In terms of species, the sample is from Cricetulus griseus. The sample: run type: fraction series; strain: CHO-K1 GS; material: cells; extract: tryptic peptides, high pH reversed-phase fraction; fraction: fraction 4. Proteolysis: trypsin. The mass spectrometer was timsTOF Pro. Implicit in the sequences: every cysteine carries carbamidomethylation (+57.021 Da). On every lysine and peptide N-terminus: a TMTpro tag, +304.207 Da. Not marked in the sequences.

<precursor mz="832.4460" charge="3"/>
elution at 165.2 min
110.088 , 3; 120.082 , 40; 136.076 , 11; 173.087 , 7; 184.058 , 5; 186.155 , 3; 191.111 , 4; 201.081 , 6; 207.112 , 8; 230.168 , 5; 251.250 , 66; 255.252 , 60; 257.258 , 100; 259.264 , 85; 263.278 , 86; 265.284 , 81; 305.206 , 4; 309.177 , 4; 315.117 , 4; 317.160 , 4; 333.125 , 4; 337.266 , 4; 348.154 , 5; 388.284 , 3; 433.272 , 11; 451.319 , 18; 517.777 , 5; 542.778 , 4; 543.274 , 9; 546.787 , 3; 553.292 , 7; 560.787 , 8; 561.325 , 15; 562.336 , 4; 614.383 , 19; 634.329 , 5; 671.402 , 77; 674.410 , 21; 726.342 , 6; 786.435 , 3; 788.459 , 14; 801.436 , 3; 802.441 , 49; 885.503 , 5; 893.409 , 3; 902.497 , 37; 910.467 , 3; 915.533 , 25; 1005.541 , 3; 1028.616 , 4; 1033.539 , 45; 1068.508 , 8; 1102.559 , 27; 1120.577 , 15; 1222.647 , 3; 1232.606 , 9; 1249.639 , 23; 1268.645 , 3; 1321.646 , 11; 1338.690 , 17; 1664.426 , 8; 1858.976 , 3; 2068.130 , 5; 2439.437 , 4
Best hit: QQLNNMSFAEIIMGYK
ID confidence: firm
Alternatives: -
Modifications: only the fixed ones
Calculated mass: 2494.3209 Da
Mass error: -1.9 ppm
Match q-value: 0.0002
Order not shown by the fragments: F8-A9
Interpreted peaks: imm F 120.082, imm Y 136.076, int(FAE) 348.154, b(1) 433.272, y(1) 451.319, b(2) 561.325, y(2) 614.383, y(3) 671.402, b(3) 674.410, b(4) 788.459, y(4) 802.441, b(5) 902.497, y(5) 915.533, a(6) 1005.541, y(6) 1028.616, b(6) 1033.539, b(7)-H2O 1102.559, b(7) 1120.577, b(8)-H2O 1249.639, b(9)-NH3 1321.646, b(9) 1338.690